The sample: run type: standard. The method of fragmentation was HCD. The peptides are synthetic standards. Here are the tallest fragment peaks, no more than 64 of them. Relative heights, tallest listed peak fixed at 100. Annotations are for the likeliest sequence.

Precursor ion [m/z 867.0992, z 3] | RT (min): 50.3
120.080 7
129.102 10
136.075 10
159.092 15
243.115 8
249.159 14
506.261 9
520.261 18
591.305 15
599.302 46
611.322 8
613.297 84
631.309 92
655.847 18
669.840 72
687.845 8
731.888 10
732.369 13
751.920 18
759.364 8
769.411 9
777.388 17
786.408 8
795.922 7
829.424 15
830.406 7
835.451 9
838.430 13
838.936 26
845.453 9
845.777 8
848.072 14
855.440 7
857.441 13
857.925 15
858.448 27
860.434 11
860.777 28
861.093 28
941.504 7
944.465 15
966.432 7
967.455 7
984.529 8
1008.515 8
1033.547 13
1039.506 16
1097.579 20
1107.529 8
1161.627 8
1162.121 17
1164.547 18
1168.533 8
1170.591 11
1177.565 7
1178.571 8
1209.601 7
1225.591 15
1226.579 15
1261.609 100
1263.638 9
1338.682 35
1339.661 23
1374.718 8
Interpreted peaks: 786.408 [y6], 857.441 [y7], 944.465 [y8], 1107.529 [y9], 1164.547 [y10], 1261.609 [y11], 631.309 [y11(2+)], 1374.718 [y12], 687.845 [y12(2+)], 1039.506 [b9], 520.261 [b9(2+)], 1225.591 [b10], 613.297 [b10(2+)], 1338.682 [b11], 669.840 [b11(2+)], 129.102 [y1-18], 861.093 [precursor-18(3+)], 120.080 [immonium F], 136.075 [immonium Y], 159.092 [immonium W]
Best hit: ATFFHHQGLWIPGYSAFELYSK
Confidence: 90%
Formula: C127H171N29O31; Monoisotopic mass: 2598.2696 Da; Precursor error: +2.4 ppm; Explained intensity: 50%; Neutral mass: 2598.276 Da